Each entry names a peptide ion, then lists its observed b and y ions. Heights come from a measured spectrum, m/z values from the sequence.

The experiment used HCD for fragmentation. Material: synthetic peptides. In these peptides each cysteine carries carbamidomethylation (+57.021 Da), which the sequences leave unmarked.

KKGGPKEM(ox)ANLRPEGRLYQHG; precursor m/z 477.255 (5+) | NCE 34
129.102 100 b2++
186.124 2 b4++
213.098 25 y2
257.197 4 b2
298.698 5 b6++
341.157 1 y3
352.846 3 y9+++
353.187 2 b10+++
363.219 2 b7++
371.240 3 b4
415.717 42 y7++
442.574 2 y11+++
442.915 2 b12+++
468.293 12 b5
472.255 2 b9++
480.588 5 y12+++
504.267 29 y13+++
518.280 14 b14+++
528.765 25 y9++
529.277 15 b10++
537.287 3 b15+++
553.279 14 y14+++
585.819 2 b11++
596.293 12 y15+++
596.388 3 b6
638.992 27 y16+++
663.357 3 y11++
671.343 5 y17+++
681.370 20 b18+++
690.350 2 y18+++
709.357 12 y19+++
720.379 3 y12++
755.897 11 y13++
893.936 2 y15++

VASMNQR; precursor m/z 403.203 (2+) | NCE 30
171.113 26 b2
175.119 25 y1
258.145 9 b3
303.178 4 y2
318.150 3 y5++
417.220 16 y3
548.261 14 y4
635.293 100 y5
706.330 53 y6

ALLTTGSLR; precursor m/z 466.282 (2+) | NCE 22
175.119 2 y1
185.128 68 b2
298.213 23 b3
317.680 1 y6++
374.222 25 y7++
375.235 3 y3
399.260 12 b4
430.764 4 y8++
432.257 27 y4
500.308 2 b5
533.304 45 y5
634.352 100 y6
747.436 92 y7

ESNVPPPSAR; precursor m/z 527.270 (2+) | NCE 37
175.119 3 y1
217.082 3 b2
264.150 7 y5++
312.677 10 y6++
331.125 12 b3
430.241 7 y4
527.294 19 y5
624.346 100 y6
723.415 4 y7
837.458 2 y8

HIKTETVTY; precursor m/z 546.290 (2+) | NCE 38
182.081 97 y1
240.650 1 b4++
251.150 72 b2
283.129 100 y2
305.171 3 b5++
355.695 16 b6++
379.245 10 b3
405.229 6 b7++
455.753 3 b8++
480.293 8 b4
609.336 16 b5
710.383 19 b6
809.452 13 b7
841.430 2 y7
910.499 2 b8

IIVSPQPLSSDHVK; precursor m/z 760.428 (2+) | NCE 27
147.113 7 y1
227.175 96 b2
246.181 3 y2
326.244 33 b3
383.240 8 y3
413.276 29 b4
441.738 3 y8++
498.267 2 y4
505.767 3 y9++
510.329 1 b5
554.293 95 y10++
585.299 6 y5
597.809 61 y11++
638.387 6 b6
647.344 29 y12++
672.331 10 y6
703.886 7 y13++
785.415 2 y7
848.524 2 b8
882.468 85 y8
1010.527 4 y9
1107.579 100 y10
1137.615 1 b11
1194.611 50 y11
1274.674 2 b12
1293.680 44 y12
1373.742 1 b13

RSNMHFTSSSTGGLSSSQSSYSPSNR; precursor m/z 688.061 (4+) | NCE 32
175.119 8 y1
237.127 9 y4++
280.643 2 y5++
289.162 3 y2
313.645 7 b5++
358.183 2 b3
376.194 2 y3
387.179 7 b6++
437.703 10 b7++
450.867 4 b13+++
473.247 52 y4
481.219 5 b8++
488.561 2 b14+++
489.224 7 b4
517.572 9 b15+++
524.735 6 b9++
560.279 57 y5
568.251 5 b10++
618.775 2 b11++
626.283 17 b5
647.286 12 b12++
675.796 100 b13++
676.301 66 b20+++
700.326 2 y13++
723.342 41 y6
773.351 9 b6
775.854 18 b15++
810.374 46 y7
819.370 6 b16++
862.886 4 b17++
874.399 6 b7
897.406 49 y8
926.916 5 b18++
961.431 8 b8
970.432 2 b19++
1013.948 2 b20++
1025.465 9 y9
1048.463 3 b9
1095.479 2 b21++
1112.497 4 y10
1199.529 2 y11
1236.543 2 b11
1350.586 3 b13

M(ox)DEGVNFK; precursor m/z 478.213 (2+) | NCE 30
147.113 50 y1
263.070 40 b2
294.181 50 y2
392.112 19 b3
408.224 63 y3
449.134 4 b4
507.293 15 y4
548.202 2 b5
564.314 100 y5
693.357 62 y6
808.384 51 y7

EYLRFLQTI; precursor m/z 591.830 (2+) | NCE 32
132.102 40 y1
233.150 79 y2
293.113 14 b2
361.208 5 y3
406.197 1 b3
475.758 2 b7++
526.282 3 b8++
562.298 19 b4
709.367 17 b5
777.462 23 y6
822.451 65 b6
890.546 32 y7
950.509 100 b7
1051.557 19 b8
1053.609 3 y8

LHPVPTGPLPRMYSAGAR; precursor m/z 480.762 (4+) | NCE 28
175.119 4 y1
251.150 29 b2
303.178 4 y3
348.203 2 b3
374.215 4 y4
400.227 3 b8++
406.885 9 y11+++
447.271 28 b4
461.247 4 y5
491.926 4 y14+++
504.756 100 y9++
561.298 17 y10++
609.824 50 y11++
638.335 42 y12++
688.859 13 y13++
702.393 16 b7
737.385 8 y14++
755.350 3 y7

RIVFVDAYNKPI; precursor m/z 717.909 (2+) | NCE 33
229.155 100 y2
270.192 2 b2
357.250 7 y3
365.716 2 b6++
369.261 5 b3
401.235 1 b7++
471.293 1 y4
516.329 6 b4
615.398 9 b5
652.362 10 b11++
730.425 48 b6
801.462 30 b7
964.525 27 b8
1078.568 32 b9
1206.663 45 b10

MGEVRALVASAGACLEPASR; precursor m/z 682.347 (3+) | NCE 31
175.119 12 y1
189.069 3 b2
215.624 7 y4++
262.151 4 y2
318.112 4 b3
333.188 4 y3
379.205 5 b7++
416.703 15 y7++
428.739 6 b8++
430.241 100 y4
452.221 2 y8++
464.258 7 b9++
507.774 9 b10++
516.251 2 y10++
543.292 4 b11++
559.283 57 y5
571.803 17 b12++
573.281 2 b5
607.322 4 b13++
644.318 5 b6
672.367 58 y6
687.337 3 b14++
757.403 23 b7
832.398 66 y7
856.471 24 b8
864.465 3 y17++
892.445 4 b18++
903.435 22 y8
927.508 24 b9
928.986 3 y18++
957.497 5 y19++
960.457 51 y9
1014.540 16 b10
1031.494 11 y10
1085.577 12 b11
1118.526 10 y11
1142.599 15 b12
1189.563 4 y12
1213.636 23 b13
1373.666 3 b14